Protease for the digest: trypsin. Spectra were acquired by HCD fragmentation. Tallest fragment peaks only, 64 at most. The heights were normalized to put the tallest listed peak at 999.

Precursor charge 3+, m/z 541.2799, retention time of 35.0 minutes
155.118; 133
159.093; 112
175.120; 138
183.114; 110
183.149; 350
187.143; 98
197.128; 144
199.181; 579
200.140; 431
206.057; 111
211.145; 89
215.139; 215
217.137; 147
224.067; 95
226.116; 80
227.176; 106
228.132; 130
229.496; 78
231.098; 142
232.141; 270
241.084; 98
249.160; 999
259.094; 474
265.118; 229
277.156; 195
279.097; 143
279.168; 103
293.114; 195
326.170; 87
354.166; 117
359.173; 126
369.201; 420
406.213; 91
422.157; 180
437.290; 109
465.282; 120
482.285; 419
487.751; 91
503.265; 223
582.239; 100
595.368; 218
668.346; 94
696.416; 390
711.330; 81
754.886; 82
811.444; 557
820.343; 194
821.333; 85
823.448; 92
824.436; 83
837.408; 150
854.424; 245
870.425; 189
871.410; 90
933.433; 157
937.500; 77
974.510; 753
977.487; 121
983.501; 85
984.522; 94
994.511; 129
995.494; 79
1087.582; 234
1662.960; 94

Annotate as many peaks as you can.
ion	m/z
y1	175.120
y2	232.141
y3	369.201
y4	482.285
y5	595.368
y6	696.416
y7	811.444
y8	974.510
y9	1087.582
b2	277.156
a2	249.160
internal YEE	422.157
internal TLLH	465.282

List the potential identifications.
LYEEIYDTLLHGR, probability 99%

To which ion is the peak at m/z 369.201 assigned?
m/z 369.201: y3, the last 3 residues (HGR), charge 1+.

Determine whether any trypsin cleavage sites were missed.
Missed cleavages: none.

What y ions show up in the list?
y1, y2, y3, y4, y5, y6, y7, y8 and y9.

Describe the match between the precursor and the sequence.
Theoretical m/z = 541.2789, thus error = +1.9 ppm.